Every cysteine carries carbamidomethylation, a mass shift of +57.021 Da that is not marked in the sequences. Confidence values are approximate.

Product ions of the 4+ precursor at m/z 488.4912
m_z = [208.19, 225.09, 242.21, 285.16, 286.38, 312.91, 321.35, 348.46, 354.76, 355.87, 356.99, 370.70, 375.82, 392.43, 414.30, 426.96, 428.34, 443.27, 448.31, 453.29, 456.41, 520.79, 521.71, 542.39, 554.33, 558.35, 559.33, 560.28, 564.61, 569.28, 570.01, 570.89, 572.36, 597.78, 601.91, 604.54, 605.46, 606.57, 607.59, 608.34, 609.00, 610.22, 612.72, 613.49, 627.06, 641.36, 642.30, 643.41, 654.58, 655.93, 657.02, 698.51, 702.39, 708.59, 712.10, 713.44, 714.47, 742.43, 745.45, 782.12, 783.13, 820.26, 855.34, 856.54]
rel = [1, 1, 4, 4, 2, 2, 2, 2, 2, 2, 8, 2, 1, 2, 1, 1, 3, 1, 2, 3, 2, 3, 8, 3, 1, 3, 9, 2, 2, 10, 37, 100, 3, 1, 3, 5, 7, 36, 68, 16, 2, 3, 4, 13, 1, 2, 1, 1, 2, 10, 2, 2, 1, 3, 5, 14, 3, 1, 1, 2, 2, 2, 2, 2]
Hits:
1. LQFHDVAGDIFHQQCK[+8.0142] (0.99)
Chemical formula: C80[13C]6H127N23[15N]2O25S
Calculated mass: 1949.9298 Da
Explained intensity: 54%
Cleavages seen: 7 of 15
Protein: Glucose-6-phosphate 1-dehydrogenase (G6PD, P11413)
Residues: 371-386
Species: Homo sapiens
Observed mass: 1949.936 Da
Labelled peaks: 242.21: b2; 354.76: y5++; 542.39: y8++; 570.89: y9++ or y14+++; 606.57: y10++; 607.59: y15-H2O+++; 641.36: b5; 642.30: b5 iso1; 655.93: y11++; 713.44: y12++; 782.12: y13++

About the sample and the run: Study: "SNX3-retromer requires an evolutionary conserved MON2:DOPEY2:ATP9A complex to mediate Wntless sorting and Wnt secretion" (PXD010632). Taxon: Homo sapiens. SILAC-labelled (light/medium/heavy) RPE-1 cells lysed in NP40 buffer; GFP nanotrap immunoisolation; pooled beads eluted in LDS buffer; SDS-PAGE separation; LC-MS/MS on LTQ Orbitrap Velos. Experimental condition: strain: RPE-1; material: cell lysate; extract: GFP nanotrap immunoprecipitation; silac channels: GFP (light), GFP-SNX3 (medium), GFP-SNX12 (heavy). enzyme=trypsin. Measured on LTQ Orbitrap Velos (CID). The fragment scans are low resolution (about ±0.5 m/z).